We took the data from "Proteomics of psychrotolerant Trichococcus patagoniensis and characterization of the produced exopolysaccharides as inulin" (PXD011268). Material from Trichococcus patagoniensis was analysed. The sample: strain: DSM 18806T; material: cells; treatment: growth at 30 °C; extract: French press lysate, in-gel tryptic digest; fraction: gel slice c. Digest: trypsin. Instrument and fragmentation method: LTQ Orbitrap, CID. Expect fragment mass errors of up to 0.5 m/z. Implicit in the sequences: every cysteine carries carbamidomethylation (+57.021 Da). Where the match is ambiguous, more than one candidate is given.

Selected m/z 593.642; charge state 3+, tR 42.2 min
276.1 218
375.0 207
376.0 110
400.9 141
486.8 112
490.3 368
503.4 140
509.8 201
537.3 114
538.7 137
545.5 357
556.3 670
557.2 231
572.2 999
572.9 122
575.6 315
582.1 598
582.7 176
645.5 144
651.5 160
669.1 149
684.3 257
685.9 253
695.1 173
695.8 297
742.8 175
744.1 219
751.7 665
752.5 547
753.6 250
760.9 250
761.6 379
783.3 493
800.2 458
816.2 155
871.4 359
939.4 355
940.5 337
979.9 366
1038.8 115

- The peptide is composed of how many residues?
  The peptide has 16 residues.

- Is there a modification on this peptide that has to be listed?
  Yes, it is modified: oxidation on M1.

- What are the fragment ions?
  276.1 b2; 400.9 y7²⁺; 490.3 b9²⁺; 509.8 y9²⁺; 545.5 y10²⁺; 556.3 y5; 557.2 y5+i; 695.8 y13²⁺; 800.2 y7; 816.2 y15²⁺; 871.4 y8

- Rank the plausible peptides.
  * M(ox)QNGGWAFAMIPAIKK, probability 99%

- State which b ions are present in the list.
  b2 and b9.

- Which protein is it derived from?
  PTS system IID component (Man family) (C8U37_10883, A0A2T5IL09), residues 36 to 51.